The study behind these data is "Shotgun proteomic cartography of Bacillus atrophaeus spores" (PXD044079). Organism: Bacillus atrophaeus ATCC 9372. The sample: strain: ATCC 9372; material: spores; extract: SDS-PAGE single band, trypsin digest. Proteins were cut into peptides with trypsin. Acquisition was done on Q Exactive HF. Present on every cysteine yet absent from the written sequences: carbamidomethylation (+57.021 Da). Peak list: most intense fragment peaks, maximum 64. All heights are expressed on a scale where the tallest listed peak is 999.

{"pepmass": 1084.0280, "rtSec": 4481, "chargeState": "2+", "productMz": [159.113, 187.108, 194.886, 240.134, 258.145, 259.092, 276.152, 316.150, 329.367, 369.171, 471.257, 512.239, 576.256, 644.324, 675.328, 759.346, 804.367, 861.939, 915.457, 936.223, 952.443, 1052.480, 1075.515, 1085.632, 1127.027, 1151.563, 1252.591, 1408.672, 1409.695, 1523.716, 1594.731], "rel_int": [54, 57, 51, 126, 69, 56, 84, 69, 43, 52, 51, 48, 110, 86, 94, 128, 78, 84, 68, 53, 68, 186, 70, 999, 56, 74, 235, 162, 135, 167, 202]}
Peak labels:
159.113	a2
187.108	b2
258.145	y2-H2O
259.092	EE internal
276.152	y2
316.150	b3
576.256	y5
644.324	b6
675.328	y6
759.346	b7
804.367	y7
861.939	y16^2
915.457	b9
1052.480	y9
1075.515	precursor-NH3^2
1151.563	y10
1252.591	y11
1408.672	y13
1523.716	y14
1594.731	y15
Proposed peptide: SVEEKADGVTVTFEVNGEEK (near certain, 99%)
PTMs: none
Formula: C92H147N23O37
Monoisotopic mass: 2166.0328 Da
Precursor mass error: +4.0 ppm
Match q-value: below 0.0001
From protein: Dihydrolipoyl dehydrogenase (BATR1942_05075, A0ABM5LVS4)
Taxon: Bacillus atrophaeus
Measured neutral mass: 2166.041 Da